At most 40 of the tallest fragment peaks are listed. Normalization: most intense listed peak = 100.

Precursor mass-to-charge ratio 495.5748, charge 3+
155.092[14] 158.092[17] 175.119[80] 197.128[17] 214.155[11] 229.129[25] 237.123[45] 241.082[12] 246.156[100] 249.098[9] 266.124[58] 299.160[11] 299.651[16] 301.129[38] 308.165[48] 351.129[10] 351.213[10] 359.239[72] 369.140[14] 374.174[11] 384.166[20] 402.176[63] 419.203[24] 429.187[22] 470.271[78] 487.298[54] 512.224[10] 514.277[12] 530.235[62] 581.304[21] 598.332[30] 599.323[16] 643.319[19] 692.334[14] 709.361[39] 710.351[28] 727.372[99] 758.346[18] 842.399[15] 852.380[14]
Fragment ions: 175.119 y1 | 246.156 y2 | 359.239 y3 | 487.298 y4 | 727.372 y6 | 842.399 y7 | 692.334 y11++ | 402.176 b3 | 530.235 b4 | 643.319 b5 | 758.346 b6 | 158.092 y1-NH3 | 229.129 y2-NH3 | 470.271 y4-NH3 | 598.332 y5-H2O | 709.361 y6-H2O | 710.351 y6-NH3 | 384.166 b3-H2O | 512.224 b4-H2O | 237.123 a2 | 241.082 internal Q[Ammonia-loss]E | 266.124 internal HQ | 301.129 internal YH | 351.129 internal Q[Ammonia-loss]EQ-H2O | 369.140 internal Q[Ammonia-loss]EQ | 429.187 internal YHQ
Match: TYHQIDQ[Ammonia-loss]EQIAR [0.40]; or TYHQIDQEQ[Ammonia-loss]IAR [0.30]
Too few site-determining ions to place the modification firmly.

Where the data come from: Species in the dataset: Homo sapiens and Doryteuthis pealeii. The protein sample was treated with trypsin for digestion. Instrument: Orbitrap Exploris 480; fragmentation: HCD.